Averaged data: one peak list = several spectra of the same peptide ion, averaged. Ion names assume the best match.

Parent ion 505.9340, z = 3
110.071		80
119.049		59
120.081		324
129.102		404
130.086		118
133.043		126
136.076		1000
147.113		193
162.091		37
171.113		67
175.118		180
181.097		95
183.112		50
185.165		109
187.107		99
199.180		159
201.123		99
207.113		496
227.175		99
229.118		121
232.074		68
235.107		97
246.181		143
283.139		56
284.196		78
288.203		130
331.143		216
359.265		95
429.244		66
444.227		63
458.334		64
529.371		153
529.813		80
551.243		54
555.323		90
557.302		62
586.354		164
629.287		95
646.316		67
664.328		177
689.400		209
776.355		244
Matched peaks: y1-H2O (129.102) | y1-NH3 (130.086) | imm(C(cam)) (133.043) | imm(Y) (136.076) | y1 (147.113) | y2 (246.181) | b3-H2O (283.139) | internal AVI (284.196) | internal C(+57.02)AV (331.143) | y3 (359.265) | internal C(+57.02)AVI (444.227) | y4 (458.334) | y5 (529.371) | b5 (551.243) | b6-H2O (646.316) | b6 (664.328) | y6 (689.400)
Call: DGKYSLYC(+57.02)AVIVK
Estimated probability: 99%
Formula: C69H110N16O20S; Monoisotopic mass: 1514.7803 Da; Source protein: 2,3,4,5-tetrahydropyridine-2,6-dicarboxylate N-succinyltransferase (dapD, P0A9D8); Species: Escherichia coli; Order not fixed by the main ion series: D1-S5

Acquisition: Taxonomy: Escherichia coli. The peptide ions were fragmented by HCD.